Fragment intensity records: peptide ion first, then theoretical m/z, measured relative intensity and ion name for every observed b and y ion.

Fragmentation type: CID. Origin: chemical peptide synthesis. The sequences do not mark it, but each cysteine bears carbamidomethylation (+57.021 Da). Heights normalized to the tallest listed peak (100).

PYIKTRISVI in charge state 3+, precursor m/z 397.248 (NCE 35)
<pre>
(132.102, 16) <y1>
(231.170, 2) <y2>
(261.123, 17) <b2>
(318.202, 1) <y3>
(344.721, 30) <y6²⁺>
(374.207, 7) <b3>
(380.229, 4) <b6²⁺>
(408.769, 3) <y7²⁺>
(436.771, 5) <b7²⁺>
(465.311, 43) <y8²⁺>
(480.287, 13) <b8²⁺>
(502.302, 5) <b4>
(529.821, 100) <b9²⁺>
(546.842, 22) <y9²⁺>
(688.435, 1) <y6>
</pre>

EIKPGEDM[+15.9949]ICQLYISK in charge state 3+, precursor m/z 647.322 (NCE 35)
<pre>
(234.145, 40) <y2>
(243.134, 2) <b2>
(263.155, 3) <b5²⁺>
(347.229, 40) <y3>
(371.229, 4) <b3>
(376.221, 5) <y6²⁺>
(385.190, 1) <b7²⁺>
(456.236, 51) <y7²⁺>
(458.708, 7) <b8²⁺>
(468.282, 1) <b4>
(510.292, 75) <y4>
(512.778, 37) <y8²⁺>
(515.250, 17) <b9²⁺>
(525.303, 2) <b5>
(586.296, 36) <y9²⁺>
(595.265, 9) <b10²⁺>
(623.376, 32) <y5>
(659.294, 7) <b11²⁺>
(708.331, 24) <y11²⁺>
(715.836, 14) <b12²⁺>
(751.435, 58) <y6>
(769.373, 3) <b7>
(785.368, 83) <y13²⁺>
(797.368, 19) <b13²⁺>
(849.415, 45) <y14²⁺>
(853.910, 35) <b14²⁺>
(897.426, 8) <b15²⁺>
(905.958, 2) <y15²⁺>
(911.466, 100) <y7>
(916.408, 7) <b8>
(1024.550, 17) <y8>
(1029.492, 7) <b9>
(1171.585, 5) <y9>
(1189.523, 4) <b10>
</pre>

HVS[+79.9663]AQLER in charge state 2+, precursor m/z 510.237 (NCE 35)
<pre>
(175.119, 17) <y1>
(237.135, 100) <b2>
(238.089, 11) <b4²⁺>
(302.118, 1) <b5²⁺>
(304.162, 11) <y2>
(358.660, 1) <b6²⁺>
(392.173, 1) <y6²⁺>
(404.133, 5) <b3>
(417.246, 20) <y3>
(423.181, 2) <b7²⁺>
(441.708, 4) <y7²⁺>
(475.170, 6) <b4>
(545.304, 16) <y4>
(603.229, 11) <b5>
(616.341, 55) <y5>
(716.313, 8) <b6>
(783.340, 59) <y6>
(845.355, 12) <b7>
(882.408, 8) <y7>
</pre>

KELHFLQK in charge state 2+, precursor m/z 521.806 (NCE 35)
<pre>
(258.145, 12) <b2>
(275.171, 5) <y2>
(336.695, 7) <y5²⁺>
(371.229, 11) <b3>
(384.724, 5) <b6²⁺>
(388.255, 13) <y3>
(393.237, 7) <y6²⁺>
(448.753, 31) <b7²⁺>
(457.758, 24) <y7²⁺>
(508.288, 22) <b4>
(535.324, 24) <y4>
(655.356, 12) <b5>
(672.383, 26) <y5>
(768.440, 30) <b6>
(785.467, 52) <y6>
(896.499, 50) <b7>
(914.509, 100) <y7>
</pre>

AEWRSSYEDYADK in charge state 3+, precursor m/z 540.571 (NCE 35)
<pre>
(201.087, 7) <b2>
(333.177, 2) <y3>
(359.169, 2) <b6²⁺>
(440.701, 3) <b7²⁺>
(452.190, 2) <y7²⁺>
(496.240, 5) <y4>
(505.222, 4) <b8²⁺>
(562.736, 2) <b9²⁺>
(611.267, 8) <y5>
(617.273, 4) <y10²⁺>
(644.267, 1) <b10²⁺>
(710.312, 100) <y11²⁺>
(717.331, 3) <b6>
(737.299, 1) <b12²⁺>
(740.310, 8) <y6>
(774.834, 4) <y12²⁺>
(880.395, 2) <b7>
(903.373, 3) <y7>
</pre>

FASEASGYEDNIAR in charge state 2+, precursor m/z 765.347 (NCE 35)
<pre>
(246.156, 7) <y2>
(306.145, 3) <b3>
(359.240, 6) <y3>
(435.187, 6) <b4>
(473.283, 12) <y4>
(506.225, 13) <b5>
(548.257, 6) <y10²⁺>
(588.310, 19) <y5>
(593.257, 8) <b6>
(650.278, 6) <b7>
(656.294, 35) <y12²⁺>
(691.813, 4) <y13²⁺>
(717.353, 45) <y6>
(813.341, 12) <b8>
(880.416, 30) <y7>
(937.437, 72) <y8>
(942.384, 7) <b9>
(1024.469, 100) <y9>
(1057.411, 9) <b10>
(1095.506, 42) <y10>
(1171.454, 3) <b11>
(1224.549, 10) <y11>
(1284.538, 11) <b12>
(1311.581, 10) <y12>
(1355.575, 6) <b13>
</pre>

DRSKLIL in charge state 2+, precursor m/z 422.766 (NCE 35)
<pre>
(132.102, 2) <y1>
(245.186, 11) <y2>
(272.135, 2) <b2>
(287.202, 5) <y5²⁺>
(300.677, 10) <b5²⁺>
(357.219, 100) <b6²⁺>
(365.253, 57) <y6²⁺>
(487.262, 19) <b4>
(573.397, 2) <y5>
(600.346, 27) <b5>
(713.430, 11) <b6>
</pre>

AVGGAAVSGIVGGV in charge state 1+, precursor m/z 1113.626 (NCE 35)
<pre>
(356.193, 2) <b5>
(427.230, 6) <b6>
(526.298, 11) <b7>
(588.335, 18) <y7>
(613.330, 18) <b8>
(670.352, 9) <b9>
(687.404, 11) <y8>
(758.441, 6) <y9>
(783.436, 90) <b10>
(829.478, 2) <y10>
(882.504, 100) <b11>
(886.499, 2) <y11>
(939.526, 47) <b12>
(943.521, 20) <y12>
(996.547, 45) <b13>
</pre>